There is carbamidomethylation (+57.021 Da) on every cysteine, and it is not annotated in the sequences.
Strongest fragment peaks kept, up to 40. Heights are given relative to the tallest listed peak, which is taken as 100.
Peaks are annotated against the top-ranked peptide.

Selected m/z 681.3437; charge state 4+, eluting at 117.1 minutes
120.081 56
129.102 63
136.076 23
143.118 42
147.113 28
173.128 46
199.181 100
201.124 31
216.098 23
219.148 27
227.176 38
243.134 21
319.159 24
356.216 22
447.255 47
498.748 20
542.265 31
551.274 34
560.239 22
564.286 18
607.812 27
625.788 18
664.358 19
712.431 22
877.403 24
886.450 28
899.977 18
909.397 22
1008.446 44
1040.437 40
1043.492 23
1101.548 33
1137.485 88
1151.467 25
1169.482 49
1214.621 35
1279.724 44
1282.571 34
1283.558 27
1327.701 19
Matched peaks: 147.11 (y1) | 319.16 (y3) | 447.26 (y4) | 909.40 (y7) | 1040.44 (y8) | 1169.48 (y9) | 1282.57 (y10) | 201.12 (b2) | 1214.62 (b11) | 607.81 (b11 2+) | 1327.70 (b12) | 664.36 (b12 2+) | 129.10 (y1-H2O) | 1151.47 (y9-H2O) | 173.13 (a2) | 356.22 (int ELL)
ID: ISQLTRMGPTELLIEMEDW[+31.9898]KGDK (40%)
Observed mass: 2721.346 Da

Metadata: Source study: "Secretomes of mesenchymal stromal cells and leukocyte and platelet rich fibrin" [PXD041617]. The sample was obtained from Homo sapiens. The sample: material: L-PRF conditioned medium; extract: conditioned medium, 3 kDa ultrafiltration. Digestion: trypsin. Spectra were acquired by HCD fragmentation; the instrument was LTQ Orbitrap Elite.